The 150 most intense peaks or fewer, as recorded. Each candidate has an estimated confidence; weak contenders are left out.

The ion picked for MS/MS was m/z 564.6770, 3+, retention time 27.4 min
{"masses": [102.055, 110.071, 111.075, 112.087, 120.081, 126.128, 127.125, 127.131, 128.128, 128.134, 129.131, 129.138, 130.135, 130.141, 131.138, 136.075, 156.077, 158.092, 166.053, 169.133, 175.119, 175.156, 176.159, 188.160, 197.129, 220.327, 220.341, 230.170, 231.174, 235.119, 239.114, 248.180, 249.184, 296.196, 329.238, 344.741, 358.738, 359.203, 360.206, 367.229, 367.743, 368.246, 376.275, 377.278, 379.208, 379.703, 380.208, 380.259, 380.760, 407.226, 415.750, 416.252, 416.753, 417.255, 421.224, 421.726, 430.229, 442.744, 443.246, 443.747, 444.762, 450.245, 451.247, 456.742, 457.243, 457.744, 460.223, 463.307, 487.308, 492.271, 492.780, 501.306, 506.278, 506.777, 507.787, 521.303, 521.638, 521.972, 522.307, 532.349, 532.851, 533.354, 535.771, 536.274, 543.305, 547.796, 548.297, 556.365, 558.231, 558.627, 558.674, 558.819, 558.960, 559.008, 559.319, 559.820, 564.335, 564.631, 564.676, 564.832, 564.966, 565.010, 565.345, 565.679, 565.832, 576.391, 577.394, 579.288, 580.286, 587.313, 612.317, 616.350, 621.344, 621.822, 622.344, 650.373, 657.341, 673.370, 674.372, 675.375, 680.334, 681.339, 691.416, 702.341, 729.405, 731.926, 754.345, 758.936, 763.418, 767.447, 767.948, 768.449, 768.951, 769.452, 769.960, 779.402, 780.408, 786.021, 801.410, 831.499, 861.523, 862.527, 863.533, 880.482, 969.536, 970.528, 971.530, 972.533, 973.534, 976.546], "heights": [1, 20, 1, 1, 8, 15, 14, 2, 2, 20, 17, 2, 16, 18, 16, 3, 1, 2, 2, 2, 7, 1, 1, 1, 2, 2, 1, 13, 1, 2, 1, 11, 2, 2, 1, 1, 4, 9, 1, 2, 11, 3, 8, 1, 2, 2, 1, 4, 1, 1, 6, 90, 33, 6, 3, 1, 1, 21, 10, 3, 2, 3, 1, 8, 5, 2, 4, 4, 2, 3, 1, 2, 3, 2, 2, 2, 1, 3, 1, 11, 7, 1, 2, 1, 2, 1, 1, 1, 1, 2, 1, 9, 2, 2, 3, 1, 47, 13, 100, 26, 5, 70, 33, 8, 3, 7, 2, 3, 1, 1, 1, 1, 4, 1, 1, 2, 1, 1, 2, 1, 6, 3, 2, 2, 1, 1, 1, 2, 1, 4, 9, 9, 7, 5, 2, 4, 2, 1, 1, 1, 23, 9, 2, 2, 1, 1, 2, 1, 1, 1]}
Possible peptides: {"(tmt)-K(tmt)EN(deam)GIDLSK(tmt)": "confident, 99%"}
Mods: a TMT 6/10/11-plex tag on the N-terminus, a TMT 6/10/11-plex tag on K1, deamidation on N3 and a TMT 6/10/11-plex tag on K9
Calculated mass: 1691.0074 Da
Intensity explained: 57%
Backbone bonds with an ion: 7 of 8
From protein: Chaperone protein DnaK (dnaK, A0A6P1ZEN0)
Taxon: Oceanidesulfovibrio marinus
Neutral mass: 1691.009 Da
Assignments: imm(E) 102.06, tag reporter 126.13, tag reporter 127.13, tag reporter 127.13, tag reporter 128.13, tag reporter 128.13, tag reporter 129.13, tag reporter 129.14, tag reporter 130.14, tag reporter 130.14, tag reporter 131.14, tag ion 230.17, tag ion isotope 231.17, b2++ 358.74, y1 376.28, y1 isotope 377.28, b3++ 416.25, b3++ isotope 416.75, b3++ 2nd isotope 417.26, b4++ 444.76, y2 463.31, b5++ 501.31, parent-H2O+++ 558.67, b6++ 558.82, parent-H2O+++ isotope 559.01, b6++ isotope 559.32, b6++ 2nd isotope 559.82, parent+++ 564.68, parent+++ isotope 565.01, parent+++ 2nd isotope 565.35, parent+++ 3rd isotope 565.68, y3 576.39, y3 isotope 577.39, y4 691.42, b3 831.50, y6 861.52, y6 isotope 862.53, y6 2nd isotope 863.53, y7 976.55

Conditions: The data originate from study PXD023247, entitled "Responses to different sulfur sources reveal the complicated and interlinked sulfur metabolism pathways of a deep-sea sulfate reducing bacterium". Taxonomy: Oceanidesulfovibrio marinus. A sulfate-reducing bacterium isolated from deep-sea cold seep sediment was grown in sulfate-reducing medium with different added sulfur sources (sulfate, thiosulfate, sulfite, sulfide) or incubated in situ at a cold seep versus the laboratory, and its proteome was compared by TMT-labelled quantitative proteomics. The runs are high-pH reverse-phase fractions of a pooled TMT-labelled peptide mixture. Sample conditions: run type: fraction series; strain: CS1; material: cells. The proteins had been digested by trypsin. The instrument in this experiment was Q Exactive Plus; ions were fragmented by HCD.